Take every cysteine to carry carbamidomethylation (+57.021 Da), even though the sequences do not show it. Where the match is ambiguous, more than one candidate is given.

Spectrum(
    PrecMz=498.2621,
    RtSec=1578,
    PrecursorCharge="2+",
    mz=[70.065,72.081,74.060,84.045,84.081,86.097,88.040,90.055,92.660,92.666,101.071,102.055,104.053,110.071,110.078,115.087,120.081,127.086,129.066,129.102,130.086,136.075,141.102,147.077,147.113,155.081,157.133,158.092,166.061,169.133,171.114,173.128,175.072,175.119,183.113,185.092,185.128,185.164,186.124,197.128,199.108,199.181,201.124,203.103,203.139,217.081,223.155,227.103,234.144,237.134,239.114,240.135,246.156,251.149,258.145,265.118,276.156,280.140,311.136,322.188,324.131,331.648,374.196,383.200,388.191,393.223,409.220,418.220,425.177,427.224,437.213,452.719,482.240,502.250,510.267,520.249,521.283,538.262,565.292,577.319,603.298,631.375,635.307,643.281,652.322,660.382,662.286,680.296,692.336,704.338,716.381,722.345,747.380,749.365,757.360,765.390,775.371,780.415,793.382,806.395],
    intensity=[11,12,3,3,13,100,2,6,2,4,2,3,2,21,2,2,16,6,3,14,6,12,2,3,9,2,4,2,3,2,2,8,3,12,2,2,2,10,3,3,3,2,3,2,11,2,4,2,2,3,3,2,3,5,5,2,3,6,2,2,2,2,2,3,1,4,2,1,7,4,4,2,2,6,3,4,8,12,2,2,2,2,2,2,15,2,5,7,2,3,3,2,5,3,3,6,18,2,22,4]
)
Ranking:
1) IGEHTPSALA, probability 99%
Mods: none
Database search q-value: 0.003
Protein: Fructose-bisphosphate aldolase A (ALDOA, P04075)
Residues: 154-163
Protein's organism: Homo sapiens
Peptide ends: one end was not made by the enzyme
Residues whose order the peaks leave open: I1-G2, E3-H4
Peak labels: 70.065 immonium P, 74.060 immonium T, 84.045 immonium E-H2O, 86.097 immonium L/I, 90.055 y1+, 102.055 immonium E, 110.071 immonium H, 171.114 b2+, 185.128 y2-H2O+, 203.139 y2+, 324.131 internal GEH, 388.191 b8-H2O++, 409.220 a4+, 425.177 internal GEHT, 437.213 b4+, 510.267 a5+, 520.249 b5-H2O+, 538.262 b5+, 635.307 b6+, 704.338 b7-H2O+, 722.345 b7+, 765.390 a8+, 775.371 b8-H2O+, 793.382 b8+

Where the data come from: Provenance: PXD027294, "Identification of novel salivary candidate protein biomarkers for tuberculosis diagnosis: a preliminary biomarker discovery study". The material is from Homo sapiens. Salivary proteins methanol/chloroform precipitated, FASP trypsin digestion, C18 desalting; nanoLC C18 (60 min 6-40% acetonitrile gradient) on Q Exactive Orbitrap, top-10 data-dependent acquisition, positive mode. The sample: material: saliva. The protein sample was treated with trypsin for digestion. Instrument = Q Exactive; fragmentation = HCD.